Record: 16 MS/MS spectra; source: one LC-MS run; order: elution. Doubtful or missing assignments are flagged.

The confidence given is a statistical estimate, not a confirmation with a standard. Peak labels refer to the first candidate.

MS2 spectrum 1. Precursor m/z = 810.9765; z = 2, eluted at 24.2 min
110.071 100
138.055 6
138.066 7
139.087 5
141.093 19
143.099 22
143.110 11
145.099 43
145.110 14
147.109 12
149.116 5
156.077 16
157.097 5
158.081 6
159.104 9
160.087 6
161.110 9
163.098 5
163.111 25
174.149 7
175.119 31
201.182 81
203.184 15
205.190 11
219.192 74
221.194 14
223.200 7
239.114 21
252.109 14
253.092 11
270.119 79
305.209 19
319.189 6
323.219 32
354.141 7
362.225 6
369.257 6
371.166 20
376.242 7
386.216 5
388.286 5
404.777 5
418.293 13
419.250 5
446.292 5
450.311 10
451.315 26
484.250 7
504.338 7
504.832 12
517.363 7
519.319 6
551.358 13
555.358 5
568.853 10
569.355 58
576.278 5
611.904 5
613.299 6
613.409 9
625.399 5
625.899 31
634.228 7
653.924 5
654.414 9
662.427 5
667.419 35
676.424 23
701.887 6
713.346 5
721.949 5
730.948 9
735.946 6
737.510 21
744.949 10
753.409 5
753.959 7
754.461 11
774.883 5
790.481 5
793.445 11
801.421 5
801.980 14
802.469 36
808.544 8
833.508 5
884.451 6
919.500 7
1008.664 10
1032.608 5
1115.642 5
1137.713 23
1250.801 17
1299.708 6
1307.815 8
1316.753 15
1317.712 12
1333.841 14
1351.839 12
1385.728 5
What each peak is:
ion	m/z
immonium H	110.071
y2	270.119
b5²⁺	569.355
p-NH3²⁺	802.469
b7-H2O²⁺	667.419
b6²⁺	625.899
b7²⁺	676.424
b5	1137.713
b1	737.510
y3	371.166
b6	1250.801
b7-H2O	1333.841
p-H2O²⁺	801.980
y2-H2O	252.109
b7	1351.839
b4²⁺	504.832
y2-NH3	253.092
b8²⁺	744.949
b4	1008.664
b2	808.544
y4	484.250
y3-NH3	354.141
y5	613.299
b8-H2O²⁺	735.946
y8	884.451
Call: [+304.2054]-K[+304.2054]ATVELTHN (confidence 99%)
Intensity explained: 40%
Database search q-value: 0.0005
Precursor neutral mass: 1619.938 Da
Residues whose order the peaks leave open: T3-V4

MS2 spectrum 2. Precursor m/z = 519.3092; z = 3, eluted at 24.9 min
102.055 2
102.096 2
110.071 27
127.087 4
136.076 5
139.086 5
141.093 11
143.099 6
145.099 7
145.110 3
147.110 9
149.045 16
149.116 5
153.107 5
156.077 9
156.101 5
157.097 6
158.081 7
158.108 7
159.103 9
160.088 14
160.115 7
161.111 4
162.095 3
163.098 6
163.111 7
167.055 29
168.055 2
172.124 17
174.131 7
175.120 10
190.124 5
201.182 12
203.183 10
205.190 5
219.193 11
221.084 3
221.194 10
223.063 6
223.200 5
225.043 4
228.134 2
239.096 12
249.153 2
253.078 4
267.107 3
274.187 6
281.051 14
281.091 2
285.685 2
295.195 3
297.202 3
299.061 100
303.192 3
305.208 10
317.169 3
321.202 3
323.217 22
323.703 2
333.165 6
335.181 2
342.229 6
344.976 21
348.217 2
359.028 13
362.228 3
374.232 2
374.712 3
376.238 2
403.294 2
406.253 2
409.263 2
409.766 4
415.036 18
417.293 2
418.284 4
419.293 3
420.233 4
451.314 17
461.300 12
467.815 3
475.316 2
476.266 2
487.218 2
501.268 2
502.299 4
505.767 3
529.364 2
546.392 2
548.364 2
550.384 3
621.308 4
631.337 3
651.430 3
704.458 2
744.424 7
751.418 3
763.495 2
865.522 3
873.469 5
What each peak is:
ion	m/z
immonium H	110.071
y1	175.120
y6	744.424
b3²⁺	342.229
y2	274.187
y7	873.469
y4	502.299
y8²⁺	505.767
y5	631.337
b2	546.392
b2-NH3	529.364
immonium E	102.055
Call: IK[+304.2054]HELEVEVR (confidence 90%)
Intensity explained: 11%
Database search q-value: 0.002
Precursor neutral mass: 1554.906 Da
Residues whose order the peaks leave open: I1-K2, V7-E8

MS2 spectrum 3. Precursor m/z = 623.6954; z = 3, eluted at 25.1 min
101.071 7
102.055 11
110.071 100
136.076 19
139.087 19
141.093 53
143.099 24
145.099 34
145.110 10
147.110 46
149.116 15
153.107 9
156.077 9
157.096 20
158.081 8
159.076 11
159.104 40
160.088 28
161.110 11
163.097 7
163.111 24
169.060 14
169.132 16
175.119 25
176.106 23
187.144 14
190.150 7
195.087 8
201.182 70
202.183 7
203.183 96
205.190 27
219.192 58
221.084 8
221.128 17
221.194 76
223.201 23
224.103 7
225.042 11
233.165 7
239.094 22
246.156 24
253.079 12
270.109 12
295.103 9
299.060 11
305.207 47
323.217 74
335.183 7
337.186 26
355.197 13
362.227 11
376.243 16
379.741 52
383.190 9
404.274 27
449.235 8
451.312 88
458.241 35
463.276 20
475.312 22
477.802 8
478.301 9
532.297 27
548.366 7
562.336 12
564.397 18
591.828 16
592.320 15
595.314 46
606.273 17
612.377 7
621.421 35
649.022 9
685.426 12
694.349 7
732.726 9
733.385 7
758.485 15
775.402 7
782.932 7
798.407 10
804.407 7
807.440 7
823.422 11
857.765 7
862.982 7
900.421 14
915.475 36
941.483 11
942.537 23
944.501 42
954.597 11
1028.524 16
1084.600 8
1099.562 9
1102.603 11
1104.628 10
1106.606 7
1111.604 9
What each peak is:
ion	m/z
immonium H	110.071
y1	451.312
y4²⁺	379.741
b6	915.475
b6²⁺	458.241
y3	621.421
b1	404.274
b2	475.312
y2	564.397
y4	758.485
y6	954.597
y6²⁺ isotope	478.301
b8	1111.604
y6²⁺	477.802
b6-H2O²⁺	449.235
b3	612.377
Call: [+304.2054]-VAHSTDPVHGLK[+304.2054] (confidence 99%)
Intensity explained: 23%
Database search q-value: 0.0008
Precursor neutral mass: 1868.064 Da
Residues whose order the peaks leave open: S4-D6, P7-V8

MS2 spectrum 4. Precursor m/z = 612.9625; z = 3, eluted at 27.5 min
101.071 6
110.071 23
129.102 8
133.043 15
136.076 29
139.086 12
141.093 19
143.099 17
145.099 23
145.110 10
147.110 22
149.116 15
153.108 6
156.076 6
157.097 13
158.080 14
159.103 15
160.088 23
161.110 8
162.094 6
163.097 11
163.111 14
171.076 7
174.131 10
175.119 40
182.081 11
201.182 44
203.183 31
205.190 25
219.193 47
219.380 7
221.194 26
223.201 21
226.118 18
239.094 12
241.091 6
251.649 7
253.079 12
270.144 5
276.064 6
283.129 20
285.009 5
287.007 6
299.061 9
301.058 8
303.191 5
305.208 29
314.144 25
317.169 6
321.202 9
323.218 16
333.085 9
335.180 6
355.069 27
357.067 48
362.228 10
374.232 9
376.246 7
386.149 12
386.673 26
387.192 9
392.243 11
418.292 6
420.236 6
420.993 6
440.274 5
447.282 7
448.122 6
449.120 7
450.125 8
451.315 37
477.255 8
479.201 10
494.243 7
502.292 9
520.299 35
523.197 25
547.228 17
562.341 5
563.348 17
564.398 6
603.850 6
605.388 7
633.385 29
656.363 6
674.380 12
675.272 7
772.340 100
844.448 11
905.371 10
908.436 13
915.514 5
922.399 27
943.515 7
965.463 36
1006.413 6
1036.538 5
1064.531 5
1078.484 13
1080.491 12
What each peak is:
ion	m/z
y6	772.340
y1	175.119
b6	965.463
b2	520.299
b3	633.385
y6²⁺	386.673
y4	547.228
immonium C(cam)	133.043
b5	908.436
internal PQC[+57.0215]	386.149
b1	392.243
y3	387.192
b2-H2O	502.292
internal C[+57.0215]DG	333.085
a3	605.388
immonium Q	101.071
b7	1064.531
a7	1036.538
Call: [+304.2054]-SQLC[+57.0215]DGVPQC[+57.0215]PDR with an M+1 precursor (confidence 99%)
Intensity explained: 25%
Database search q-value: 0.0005
Precursor neutral mass: 1835.866 Da (M+1 peak)
Residues whose order the peaks leave open: C4-D5, P8-Q9, P11-D12

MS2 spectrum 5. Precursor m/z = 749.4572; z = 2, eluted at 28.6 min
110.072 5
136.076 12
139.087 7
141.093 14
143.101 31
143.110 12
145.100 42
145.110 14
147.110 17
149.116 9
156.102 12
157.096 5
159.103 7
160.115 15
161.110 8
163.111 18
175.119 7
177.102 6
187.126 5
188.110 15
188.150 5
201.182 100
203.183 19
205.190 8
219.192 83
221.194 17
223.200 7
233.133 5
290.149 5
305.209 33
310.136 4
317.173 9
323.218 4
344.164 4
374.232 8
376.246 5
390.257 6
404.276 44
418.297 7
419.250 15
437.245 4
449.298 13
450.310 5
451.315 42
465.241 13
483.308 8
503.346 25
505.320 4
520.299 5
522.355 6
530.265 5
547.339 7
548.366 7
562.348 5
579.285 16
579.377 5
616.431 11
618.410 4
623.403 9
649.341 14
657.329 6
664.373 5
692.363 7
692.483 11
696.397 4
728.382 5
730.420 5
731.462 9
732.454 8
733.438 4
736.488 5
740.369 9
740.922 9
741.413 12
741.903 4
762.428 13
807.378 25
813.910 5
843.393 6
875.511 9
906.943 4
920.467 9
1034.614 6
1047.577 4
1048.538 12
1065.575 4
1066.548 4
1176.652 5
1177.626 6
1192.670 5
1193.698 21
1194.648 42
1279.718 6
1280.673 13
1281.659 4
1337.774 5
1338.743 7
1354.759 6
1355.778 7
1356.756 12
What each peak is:
ion	m/z
y1	451.315
b1	419.250
b3	649.341
b4	762.428
b5	875.511
y3	623.403
y2	522.355
y4	736.488
b2	520.299
y2-NH3	505.320
Call: [+304.2054]-NTEIITAK[+304.2054] (confidence 85%)
Intensity explained: 10%
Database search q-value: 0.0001
Precursor neutral mass: 1496.900 Da
Residues whose order the peaks leave open: none

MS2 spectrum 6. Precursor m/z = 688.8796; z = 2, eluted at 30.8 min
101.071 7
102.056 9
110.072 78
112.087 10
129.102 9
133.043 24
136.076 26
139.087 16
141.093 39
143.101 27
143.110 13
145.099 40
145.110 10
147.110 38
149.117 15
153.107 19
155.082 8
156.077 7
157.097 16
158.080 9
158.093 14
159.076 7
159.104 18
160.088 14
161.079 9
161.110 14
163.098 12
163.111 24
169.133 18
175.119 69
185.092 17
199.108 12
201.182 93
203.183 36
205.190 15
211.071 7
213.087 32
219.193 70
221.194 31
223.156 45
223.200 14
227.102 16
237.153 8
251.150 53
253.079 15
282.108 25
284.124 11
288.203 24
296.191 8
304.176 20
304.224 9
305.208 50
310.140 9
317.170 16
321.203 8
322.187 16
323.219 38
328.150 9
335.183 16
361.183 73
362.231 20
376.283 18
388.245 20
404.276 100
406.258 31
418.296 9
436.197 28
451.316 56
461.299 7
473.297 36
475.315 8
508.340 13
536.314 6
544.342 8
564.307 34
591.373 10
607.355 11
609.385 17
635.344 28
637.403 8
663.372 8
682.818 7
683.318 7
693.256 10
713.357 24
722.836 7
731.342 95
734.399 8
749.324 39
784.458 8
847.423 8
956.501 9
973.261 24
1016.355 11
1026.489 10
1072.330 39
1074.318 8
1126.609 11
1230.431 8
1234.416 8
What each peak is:
ion	m/z
immonium H	110.072
y1	451.316
b2	251.150
a2	223.156
b3-H2O	304.176
b3	322.187
y2	508.340
y8	1126.609
y6	956.501
immonium E	102.056
y4	784.458
Call: HLAVGDFEGK[+304.2054] (confidence 75%)
Precursor neutral mass: 1375.745 Da

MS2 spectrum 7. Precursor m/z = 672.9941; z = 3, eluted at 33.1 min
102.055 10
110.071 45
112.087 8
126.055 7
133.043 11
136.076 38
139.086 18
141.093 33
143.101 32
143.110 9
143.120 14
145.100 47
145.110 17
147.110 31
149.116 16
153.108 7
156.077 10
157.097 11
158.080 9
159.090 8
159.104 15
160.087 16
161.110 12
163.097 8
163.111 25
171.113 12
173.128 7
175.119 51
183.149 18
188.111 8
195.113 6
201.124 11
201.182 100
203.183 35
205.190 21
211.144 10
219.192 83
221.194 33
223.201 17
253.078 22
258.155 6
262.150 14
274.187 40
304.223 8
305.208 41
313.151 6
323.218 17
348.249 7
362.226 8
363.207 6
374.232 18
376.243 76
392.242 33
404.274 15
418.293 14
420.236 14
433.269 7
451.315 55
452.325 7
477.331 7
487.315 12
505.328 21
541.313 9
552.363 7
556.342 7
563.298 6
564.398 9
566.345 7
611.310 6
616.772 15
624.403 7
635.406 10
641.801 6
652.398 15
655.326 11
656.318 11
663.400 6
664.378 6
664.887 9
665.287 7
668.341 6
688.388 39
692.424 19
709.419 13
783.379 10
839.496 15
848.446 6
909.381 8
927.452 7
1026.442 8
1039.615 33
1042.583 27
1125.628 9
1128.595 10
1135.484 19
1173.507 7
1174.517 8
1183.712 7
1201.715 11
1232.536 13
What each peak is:
ion	m/z
b1	376.243
y1	175.119
y2	274.187
b4	688.388
y9	1135.484
y10²⁺	616.772
y10	1232.536
immonium C(cam)	133.043
immonium E	102.055
immonium W	159.090
y7	909.381
immonium R-NH3	112.087
a1	348.249
b3-H2O	556.342
y11²⁺	665.287
y3²⁺	195.113
Call: [+304.2054]-APTNPPPESWC[+57.0215]SDVR (confidence 99%)
Intensity explained: 19%
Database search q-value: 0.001
Precursor neutral mass: 2015.960 Da
Residues whose order the peaks leave open: P2-N4, P7-E8, S9-S12

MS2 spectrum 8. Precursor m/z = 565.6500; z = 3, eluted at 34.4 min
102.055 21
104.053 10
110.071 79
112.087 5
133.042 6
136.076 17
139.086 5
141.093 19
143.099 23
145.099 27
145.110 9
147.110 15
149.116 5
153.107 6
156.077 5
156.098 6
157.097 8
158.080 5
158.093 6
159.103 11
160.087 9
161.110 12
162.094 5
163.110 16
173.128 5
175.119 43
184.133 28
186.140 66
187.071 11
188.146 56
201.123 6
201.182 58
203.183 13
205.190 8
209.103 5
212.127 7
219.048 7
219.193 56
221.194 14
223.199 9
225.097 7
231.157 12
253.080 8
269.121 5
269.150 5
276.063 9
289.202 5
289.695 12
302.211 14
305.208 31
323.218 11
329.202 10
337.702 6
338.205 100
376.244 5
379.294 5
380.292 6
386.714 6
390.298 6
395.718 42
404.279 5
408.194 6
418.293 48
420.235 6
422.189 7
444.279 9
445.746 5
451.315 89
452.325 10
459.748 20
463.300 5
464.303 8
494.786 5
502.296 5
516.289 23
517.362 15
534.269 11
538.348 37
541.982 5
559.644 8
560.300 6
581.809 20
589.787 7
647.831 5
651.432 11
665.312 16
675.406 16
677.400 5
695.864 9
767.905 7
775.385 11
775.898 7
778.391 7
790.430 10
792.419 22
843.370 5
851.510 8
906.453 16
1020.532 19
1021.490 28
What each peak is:
ion	m/z
y3²⁺	338.205
y1	451.315
immonium H	110.071
b1	418.293
y4²⁺	395.718
y2	538.348
intact tag	305.208
b4	792.419
b6	1020.532
y3	675.406
b2	517.362
y3-H2O²⁺	329.202
y4	790.430
p-H2O³⁺	559.644
y7²⁺	589.787
y4-H2O²⁺	386.714
a1	390.298
immonium C(cam)	133.042
b3	677.400
Call: [+304.2054]-LVC[+57.0215]DLDHSK[+304.2054] (confidence 99%)
Intensity explained: 35%
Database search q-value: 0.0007
Precursor neutral mass: 1693.928 Da
Residues whose order the peaks leave open: none

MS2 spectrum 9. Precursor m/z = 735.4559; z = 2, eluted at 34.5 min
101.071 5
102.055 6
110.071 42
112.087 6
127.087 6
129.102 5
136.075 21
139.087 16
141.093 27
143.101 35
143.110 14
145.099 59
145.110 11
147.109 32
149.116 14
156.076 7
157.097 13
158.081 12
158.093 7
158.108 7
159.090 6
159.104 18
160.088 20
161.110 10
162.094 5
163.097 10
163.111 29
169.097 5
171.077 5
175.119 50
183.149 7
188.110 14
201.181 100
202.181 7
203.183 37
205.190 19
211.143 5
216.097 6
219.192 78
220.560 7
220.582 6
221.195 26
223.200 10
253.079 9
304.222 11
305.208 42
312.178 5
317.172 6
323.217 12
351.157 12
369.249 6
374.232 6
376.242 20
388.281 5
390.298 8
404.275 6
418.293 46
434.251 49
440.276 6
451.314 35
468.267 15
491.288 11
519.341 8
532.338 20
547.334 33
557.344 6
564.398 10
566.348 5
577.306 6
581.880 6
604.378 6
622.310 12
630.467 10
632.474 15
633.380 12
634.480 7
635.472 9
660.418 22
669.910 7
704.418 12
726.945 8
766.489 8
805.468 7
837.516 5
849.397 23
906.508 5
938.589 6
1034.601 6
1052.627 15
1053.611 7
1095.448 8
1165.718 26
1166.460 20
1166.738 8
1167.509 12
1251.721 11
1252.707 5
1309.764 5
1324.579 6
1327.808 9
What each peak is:
ion	m/z
b1	418.293
intact tag	305.208
b2	532.338
y7	1052.627
b4	704.418
b3	633.380
y2	564.398
a1	390.298
p-NH3²⁺	726.945
y4	766.489
b5	805.468
b7²⁺	669.910
y7-H2O	1034.601
y6	938.589
b6	906.508
y5	837.516
Call: [+304.2054]-LNTATTK[+304.2054]L (confidence 90%)
Intensity explained: 14%
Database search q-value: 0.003
Precursor neutral mass: 1468.897 Da
Residues whose order the peaks leave open: none

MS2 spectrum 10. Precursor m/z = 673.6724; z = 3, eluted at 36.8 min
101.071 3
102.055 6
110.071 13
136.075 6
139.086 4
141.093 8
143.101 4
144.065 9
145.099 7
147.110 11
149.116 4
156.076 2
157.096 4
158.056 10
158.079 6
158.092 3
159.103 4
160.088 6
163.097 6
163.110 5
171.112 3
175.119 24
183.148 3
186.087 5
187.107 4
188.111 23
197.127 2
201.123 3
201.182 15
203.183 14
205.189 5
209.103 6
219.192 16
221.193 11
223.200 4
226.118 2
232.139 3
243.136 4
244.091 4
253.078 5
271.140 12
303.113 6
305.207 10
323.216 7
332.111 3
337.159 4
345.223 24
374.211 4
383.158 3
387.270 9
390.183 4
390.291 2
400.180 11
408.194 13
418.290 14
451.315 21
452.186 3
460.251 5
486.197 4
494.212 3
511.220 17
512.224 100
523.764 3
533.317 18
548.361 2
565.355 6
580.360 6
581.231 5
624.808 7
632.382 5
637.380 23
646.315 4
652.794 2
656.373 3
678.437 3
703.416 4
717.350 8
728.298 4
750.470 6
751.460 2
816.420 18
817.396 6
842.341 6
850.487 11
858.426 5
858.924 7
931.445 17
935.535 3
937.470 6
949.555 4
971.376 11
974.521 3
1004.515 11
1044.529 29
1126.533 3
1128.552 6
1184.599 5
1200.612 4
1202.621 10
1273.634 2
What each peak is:
ion	m/z
y3	637.380
y1	451.315
immonium H	110.071
b8	971.376
y4	750.470
b2	209.103
b7	842.341
y2	580.360
immonium E	102.055
b5	581.231
b3	337.159
b8²⁺	486.197
b6	728.298
y6	935.535
immonium Q	101.071
b4	452.186
Call: AHQDEFNELGQLGEK[+304.2054] (confidence 90%)
Intensity explained: 15%
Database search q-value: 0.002
Precursor neutral mass: 2017.995 Da
Residues whose order the peaks leave open: A1-H2, G10-Q11

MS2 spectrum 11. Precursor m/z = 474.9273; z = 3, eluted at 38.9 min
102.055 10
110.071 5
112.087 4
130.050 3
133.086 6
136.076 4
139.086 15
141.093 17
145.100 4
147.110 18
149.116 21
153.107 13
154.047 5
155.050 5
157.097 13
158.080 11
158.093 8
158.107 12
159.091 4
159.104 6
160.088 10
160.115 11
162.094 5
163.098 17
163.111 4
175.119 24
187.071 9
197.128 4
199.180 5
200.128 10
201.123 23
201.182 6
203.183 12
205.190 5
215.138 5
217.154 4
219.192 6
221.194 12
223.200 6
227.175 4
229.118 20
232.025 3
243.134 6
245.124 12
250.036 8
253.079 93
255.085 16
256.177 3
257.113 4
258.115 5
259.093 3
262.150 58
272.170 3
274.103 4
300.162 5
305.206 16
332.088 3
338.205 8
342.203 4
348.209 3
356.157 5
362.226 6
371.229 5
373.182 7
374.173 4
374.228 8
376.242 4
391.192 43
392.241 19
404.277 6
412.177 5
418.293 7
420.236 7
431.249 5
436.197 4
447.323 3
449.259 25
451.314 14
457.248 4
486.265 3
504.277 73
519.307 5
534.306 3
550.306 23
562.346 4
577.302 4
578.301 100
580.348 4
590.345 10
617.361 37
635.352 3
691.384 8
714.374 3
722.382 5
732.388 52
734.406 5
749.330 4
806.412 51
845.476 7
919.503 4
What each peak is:
ion	m/z
b3	578.301
y4	504.277
y2	262.150
y6	732.388
b5	806.412
y3	391.192
y5	617.361
b2	449.259
y1	175.119
a3	550.306
internal ID-CO	201.123
internal ID	229.118
b1	392.241
y2-NH3	245.124
immonium E	102.055
internal GE	187.071
y1-NH3	158.093
b4	691.384
y3-H2O	373.182
y7	845.476
internal EI	243.134
b2-H2O	431.249
internal EI-CO	215.138
internal IL-CO	199.180
b6	919.503
internal IL	227.175
internal IDI	342.203
immonium R-NH3	112.087
y6-H2O	714.374
y4-H2O	486.265
Call: [+304.2054]-SGEIDILESR (confidence 99%)
Intensity explained: 53%
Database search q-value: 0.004
Precursor neutral mass: 1421.760 Da
Residues whose order the peaks leave open: none

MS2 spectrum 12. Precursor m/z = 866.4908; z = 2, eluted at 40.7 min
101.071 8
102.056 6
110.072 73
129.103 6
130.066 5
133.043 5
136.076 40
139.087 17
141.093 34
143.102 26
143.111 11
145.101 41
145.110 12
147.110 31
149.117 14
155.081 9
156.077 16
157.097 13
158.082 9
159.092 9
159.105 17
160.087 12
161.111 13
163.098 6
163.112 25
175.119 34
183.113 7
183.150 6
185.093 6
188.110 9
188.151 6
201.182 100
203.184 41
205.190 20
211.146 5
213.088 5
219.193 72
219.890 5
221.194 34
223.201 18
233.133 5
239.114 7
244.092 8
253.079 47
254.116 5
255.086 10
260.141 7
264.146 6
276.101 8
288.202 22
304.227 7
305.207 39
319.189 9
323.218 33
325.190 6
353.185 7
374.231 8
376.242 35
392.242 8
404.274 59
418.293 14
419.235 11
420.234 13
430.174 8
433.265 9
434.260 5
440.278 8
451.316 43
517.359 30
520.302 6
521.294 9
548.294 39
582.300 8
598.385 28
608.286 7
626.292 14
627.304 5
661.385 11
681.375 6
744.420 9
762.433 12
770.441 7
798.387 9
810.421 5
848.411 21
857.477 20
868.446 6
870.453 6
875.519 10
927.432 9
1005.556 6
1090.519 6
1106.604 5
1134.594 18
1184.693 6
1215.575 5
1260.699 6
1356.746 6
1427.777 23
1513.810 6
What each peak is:
ion	m/z
y1	451.316
b3	548.294
y2	598.385
y5	857.477
b9	1134.594
y5-H2O²⁺	420.234
b5	762.433
b4	661.385
b6	875.519
b5-H2O	744.420
b2	433.265
y4	770.441
a3	520.302
y8	1184.693
y10	1356.746
a9	1106.604
Call: [+304.2054]-AGDLTLSGDFK[+304.2054] (confidence 90%)
Intensity explained: 15%
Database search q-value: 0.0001
Precursor neutral mass: 1730.967 Da
Residues whose order the peaks leave open: G8-D9

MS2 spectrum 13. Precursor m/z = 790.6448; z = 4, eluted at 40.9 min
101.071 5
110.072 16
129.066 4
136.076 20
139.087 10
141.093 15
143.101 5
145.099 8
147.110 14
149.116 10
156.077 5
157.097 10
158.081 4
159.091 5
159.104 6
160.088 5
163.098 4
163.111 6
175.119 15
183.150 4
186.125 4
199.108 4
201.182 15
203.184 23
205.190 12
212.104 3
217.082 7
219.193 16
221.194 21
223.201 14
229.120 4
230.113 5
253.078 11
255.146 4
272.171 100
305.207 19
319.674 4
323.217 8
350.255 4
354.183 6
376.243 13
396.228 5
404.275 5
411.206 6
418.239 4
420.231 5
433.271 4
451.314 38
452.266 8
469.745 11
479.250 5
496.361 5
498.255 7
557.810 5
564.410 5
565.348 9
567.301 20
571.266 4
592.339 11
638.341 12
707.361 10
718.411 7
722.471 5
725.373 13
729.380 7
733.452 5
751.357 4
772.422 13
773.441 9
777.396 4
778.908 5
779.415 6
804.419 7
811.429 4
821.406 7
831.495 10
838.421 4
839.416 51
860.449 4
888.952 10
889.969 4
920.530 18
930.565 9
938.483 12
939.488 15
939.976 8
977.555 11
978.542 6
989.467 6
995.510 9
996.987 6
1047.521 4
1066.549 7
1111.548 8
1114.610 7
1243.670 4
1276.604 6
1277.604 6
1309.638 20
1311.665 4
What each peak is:
ion	m/z
b5	839.416
y1	451.314
b2	567.301
immonium Y	136.076
y6	920.530
immonium H	110.072
y15²⁺	939.488
b4	725.373
b3	638.341
b6	938.483
y7	977.555
y14²⁺	888.952
b4-H2O	707.361
b7	995.510
y6-NH3²⁺	452.266
y19²⁺	1111.548
b8	1066.549
y11²⁺	729.380
b5-H2O	821.406
y8	1114.610
y12²⁺ isotope	779.415
y16²⁺	996.987
y2	564.410
y8²⁺	557.810
internal GAT	230.113
y4	722.471
y12²⁺	778.908
y17²⁺	1047.521
y9	1243.670
y13²⁺	860.449
a5	811.429
internal GAT-H2O	212.104
Call: [+304.2054]-FDASNVGATDTGYVDVEHGS[-18.0106]ESALK[+304.2054] (confidence 65%); [+304.2054]-FDASNVGATDTGYVDVEHGSE[-18.0106]SALK[+304.2054] (confidence 20%)
Same sequence; the site is what is uncertain.
Precursor neutral mass: 3158.550 Da

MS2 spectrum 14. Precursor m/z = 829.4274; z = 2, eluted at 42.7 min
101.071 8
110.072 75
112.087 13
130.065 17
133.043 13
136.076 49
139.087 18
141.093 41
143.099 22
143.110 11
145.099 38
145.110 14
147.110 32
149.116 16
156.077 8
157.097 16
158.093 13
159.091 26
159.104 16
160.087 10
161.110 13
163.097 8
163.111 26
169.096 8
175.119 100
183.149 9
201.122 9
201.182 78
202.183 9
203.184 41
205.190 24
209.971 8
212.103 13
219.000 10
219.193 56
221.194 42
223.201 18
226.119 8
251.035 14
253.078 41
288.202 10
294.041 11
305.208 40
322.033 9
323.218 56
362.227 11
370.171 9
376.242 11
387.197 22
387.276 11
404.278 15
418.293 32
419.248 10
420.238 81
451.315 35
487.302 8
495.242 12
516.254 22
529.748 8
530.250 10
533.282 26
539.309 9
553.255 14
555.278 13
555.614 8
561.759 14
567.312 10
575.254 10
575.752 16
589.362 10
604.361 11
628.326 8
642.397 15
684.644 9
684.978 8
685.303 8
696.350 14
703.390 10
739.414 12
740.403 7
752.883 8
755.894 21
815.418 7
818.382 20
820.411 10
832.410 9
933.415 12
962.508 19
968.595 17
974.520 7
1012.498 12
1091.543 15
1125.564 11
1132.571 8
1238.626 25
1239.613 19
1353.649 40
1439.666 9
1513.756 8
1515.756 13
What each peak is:
ion	m/z
b1	420.238
y4	533.282
y11	1238.626
y4-NH3	516.254
y9	962.508
y10	1091.543
b3	696.350
immonium R-NH3	112.087
b7	1012.498
b8	1125.564
y6	703.390
p-H2O²⁺	820.411
b2	567.312
a2	539.309
Call: [+304.2054]-DFESATGIPNRF (confidence 75%)
Precursor neutral mass: 1656.840 Da

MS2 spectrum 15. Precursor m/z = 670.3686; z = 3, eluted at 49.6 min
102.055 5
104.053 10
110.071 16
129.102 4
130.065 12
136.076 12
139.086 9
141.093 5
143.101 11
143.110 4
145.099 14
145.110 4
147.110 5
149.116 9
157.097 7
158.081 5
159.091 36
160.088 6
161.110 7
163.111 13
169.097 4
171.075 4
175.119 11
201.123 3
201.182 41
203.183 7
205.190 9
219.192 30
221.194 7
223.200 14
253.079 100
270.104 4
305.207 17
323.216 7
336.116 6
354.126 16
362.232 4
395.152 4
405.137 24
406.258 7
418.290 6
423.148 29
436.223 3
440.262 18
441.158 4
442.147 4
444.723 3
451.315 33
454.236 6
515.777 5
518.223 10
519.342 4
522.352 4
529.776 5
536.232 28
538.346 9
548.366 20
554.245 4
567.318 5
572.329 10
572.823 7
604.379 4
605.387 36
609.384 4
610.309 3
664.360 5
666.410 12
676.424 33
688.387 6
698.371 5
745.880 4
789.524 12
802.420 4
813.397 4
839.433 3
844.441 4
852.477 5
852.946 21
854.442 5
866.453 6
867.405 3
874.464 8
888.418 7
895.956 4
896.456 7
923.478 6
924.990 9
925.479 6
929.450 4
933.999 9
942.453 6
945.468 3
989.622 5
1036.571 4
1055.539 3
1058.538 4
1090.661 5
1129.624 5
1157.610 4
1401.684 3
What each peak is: no assignments
Call: unknown
Precursor neutral mass: 2008.084 Da

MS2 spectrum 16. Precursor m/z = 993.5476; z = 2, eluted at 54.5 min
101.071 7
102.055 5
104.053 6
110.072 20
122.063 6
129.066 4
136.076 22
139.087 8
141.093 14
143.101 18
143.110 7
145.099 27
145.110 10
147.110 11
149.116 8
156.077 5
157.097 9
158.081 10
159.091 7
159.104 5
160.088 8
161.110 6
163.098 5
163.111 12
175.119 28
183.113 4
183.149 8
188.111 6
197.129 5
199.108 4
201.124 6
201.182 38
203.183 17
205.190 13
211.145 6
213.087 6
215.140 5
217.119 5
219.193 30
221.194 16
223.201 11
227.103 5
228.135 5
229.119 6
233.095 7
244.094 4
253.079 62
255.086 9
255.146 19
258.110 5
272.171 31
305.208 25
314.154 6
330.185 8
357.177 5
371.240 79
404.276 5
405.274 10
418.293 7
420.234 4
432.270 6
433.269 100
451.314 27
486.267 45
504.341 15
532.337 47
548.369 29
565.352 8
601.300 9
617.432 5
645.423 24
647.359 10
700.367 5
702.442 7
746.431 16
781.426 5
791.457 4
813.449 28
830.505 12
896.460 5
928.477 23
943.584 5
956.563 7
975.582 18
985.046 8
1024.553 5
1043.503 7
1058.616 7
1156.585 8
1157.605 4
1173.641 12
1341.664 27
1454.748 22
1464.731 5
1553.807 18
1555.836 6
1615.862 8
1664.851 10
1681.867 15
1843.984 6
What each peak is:
ion	m/z
b1	433.269
y3	371.240
b2	532.337
y4	486.267
y2	272.171
y7	813.449
y1	175.119
y12	1341.664
b3	645.423
y8	928.477
y13	1454.748
y2-NH3	255.146
y14	1553.807
a2	504.341
b8	1173.641
b5	830.505
a1	405.274
y5	601.300
y10	1156.585
p-NH3²⁺	985.046
b12	1615.862
b4	702.442
y9	1043.503
b7	1058.616
immonium Q	101.071
internal LD	229.119
internal LD-CO	201.124
y6	700.367
internal VP	197.129
internal QLD	357.177
a3	617.432
b6	943.584
Call: [+304.2054]-QVLGQLDDLVN[+0.9840]DVPR (confidence 99%)
Intensity explained: 46%
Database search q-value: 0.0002
Precursor neutral mass: 1985.081 Da
Residues whose order the peaks leave open: none

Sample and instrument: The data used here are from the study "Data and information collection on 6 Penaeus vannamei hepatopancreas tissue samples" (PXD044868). The sample was obtained from Penaeus vannamei. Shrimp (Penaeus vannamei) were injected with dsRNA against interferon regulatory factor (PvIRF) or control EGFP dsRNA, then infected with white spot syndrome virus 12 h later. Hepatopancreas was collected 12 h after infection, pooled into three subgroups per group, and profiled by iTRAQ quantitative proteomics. Digestion of the proteins employed trypsin. Source instrument: Q Exactive HF.